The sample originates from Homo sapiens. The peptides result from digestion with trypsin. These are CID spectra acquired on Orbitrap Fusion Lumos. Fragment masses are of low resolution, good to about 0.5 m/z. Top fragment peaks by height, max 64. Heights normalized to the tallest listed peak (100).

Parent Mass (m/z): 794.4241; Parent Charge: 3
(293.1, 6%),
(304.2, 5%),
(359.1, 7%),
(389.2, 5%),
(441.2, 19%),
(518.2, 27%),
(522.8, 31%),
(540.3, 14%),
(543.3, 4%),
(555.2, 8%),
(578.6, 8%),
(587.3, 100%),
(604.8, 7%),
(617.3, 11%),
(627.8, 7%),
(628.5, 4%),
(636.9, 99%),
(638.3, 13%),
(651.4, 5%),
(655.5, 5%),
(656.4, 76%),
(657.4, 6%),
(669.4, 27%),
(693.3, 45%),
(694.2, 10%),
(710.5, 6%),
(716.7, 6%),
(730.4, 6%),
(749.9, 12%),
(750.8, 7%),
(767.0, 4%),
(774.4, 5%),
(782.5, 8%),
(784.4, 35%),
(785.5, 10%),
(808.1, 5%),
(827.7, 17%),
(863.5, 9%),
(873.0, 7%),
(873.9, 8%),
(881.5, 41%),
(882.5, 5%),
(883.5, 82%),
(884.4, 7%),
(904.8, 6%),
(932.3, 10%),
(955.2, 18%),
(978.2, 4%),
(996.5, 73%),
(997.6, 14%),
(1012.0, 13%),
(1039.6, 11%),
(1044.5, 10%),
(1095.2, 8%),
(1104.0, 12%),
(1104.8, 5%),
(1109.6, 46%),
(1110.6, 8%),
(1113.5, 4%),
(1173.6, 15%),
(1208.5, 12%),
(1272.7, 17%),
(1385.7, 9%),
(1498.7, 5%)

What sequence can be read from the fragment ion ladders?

With a charge of 3+, the precursor at m/z 794.4241 amounts to 2380.250 Da as a neutral molecule.

Stepping through the y ions from the C-terminus, beginning from water plus a proton (19.018):
y2 304.2: +285.2 = a gap that fits E + R, or V + W (order open)
y3 441.2: +137.0 = H
y4 540.3: +99.1 = V
y5 669.4: +129.1 = E
y6 784.4: +115.0 = D
y7 883.5: +99.1 = V
y8 996.5: +113.0 = L/I
y9 1109.6: +113.1 = L/I
y10 1208.5: +98.9 = V
Between the last y ion and the whole peptide (MH+): 1172.8 = a gap of unknown composition

The b series goes from the N-terminus, and its starting value is a proton (1.007):
b1 359.1: +358.1 = E with the terminal +229.16
b3 543.3: +184.2 = a gap that fits A + L/I, or P + S (order open)
b4 656.4: +113.1 = L/I
b6 881.5: +225.1 = a gap that fits P + Q (order open)
b7 1044.5: +163.0 = Y
b8 1173.6: +129.1 = E
b9 1272.7: +99.1 = V
b10 1385.7: +113.0 = L/I

So far the sequence reads [TMT6plex]-E<184.2>L<225.1>YEVLLVDEVH<285.2>, with masses in place of the unread parts. L is written for L/I.

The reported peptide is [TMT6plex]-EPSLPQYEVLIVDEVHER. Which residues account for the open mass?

184.2 Da is PS, whose residues add up to 184.085.
225.1 Da is PQ, whose residues add up to 225.111.
285.2 Da is ER, whose residues add up to 285.144.
Its calculated mass is 2380.248 Da, and the precursor gives 2380.250.

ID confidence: confident, 99%
Marked peaks:
- b8 2+, 587.3
- b9 2+, 636.9
- y7, 883.5
- b4, 656.4
- y8, 996.5
- y9, 1109.6
- b10 2+, 693.3
- b6, 881.5
- y6, 784.4
- b7 2+, 522.8
- y5, 669.4
- y3, 441.2
- b9, 1272.7
- b8, 1173.6
- y4, 540.3
- y8 13C, 997.6
- y17 2+, 1012.0
- y10, 1208.5
- b11 2+, 749.9
- b17 2+, 1104.0
- b16 2+, 1039.6
- b7, 1044.5
- y6 13C, 785.5
- b10, 1385.7
- b6-H2O or y14 2+, 863.5
- b17-H2O 2+, 1095.2
- y9 2+, 555.2
- y9 13C, 1110.6
- b1, 359.1
- y7 13C, 884.4
- y10 2+, 604.8
- b9-H2O 2+, 627.8
- b4 13C, 657.4
- b6 13C, 882.5
- y5-H2O, 651.4
- y2, 304.2
- b3, 543.3